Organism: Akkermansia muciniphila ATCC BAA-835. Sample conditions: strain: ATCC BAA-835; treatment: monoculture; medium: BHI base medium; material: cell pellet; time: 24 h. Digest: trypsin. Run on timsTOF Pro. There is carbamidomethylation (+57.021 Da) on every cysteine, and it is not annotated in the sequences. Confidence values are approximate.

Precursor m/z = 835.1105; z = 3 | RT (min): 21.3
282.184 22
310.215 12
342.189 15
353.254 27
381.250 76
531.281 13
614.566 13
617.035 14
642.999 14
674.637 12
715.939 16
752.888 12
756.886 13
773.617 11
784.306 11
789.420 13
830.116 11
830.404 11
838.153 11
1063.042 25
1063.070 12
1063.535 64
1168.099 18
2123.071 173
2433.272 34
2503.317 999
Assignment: APLVPTTPHM(ox)GNANIALTEIIEGK [60%]
Observed mass: 2502.310 Da
Annotation:
* 282.18 = b3
* 353.25 = a4
* 381.25 = b4
* 531.28 = b10²⁺
* 756.89 = b15-H2O²⁺
* 789.42 = y7
* 1168.10 = y22²⁺
* 2123.07 = y20
* 2503.32 = precursor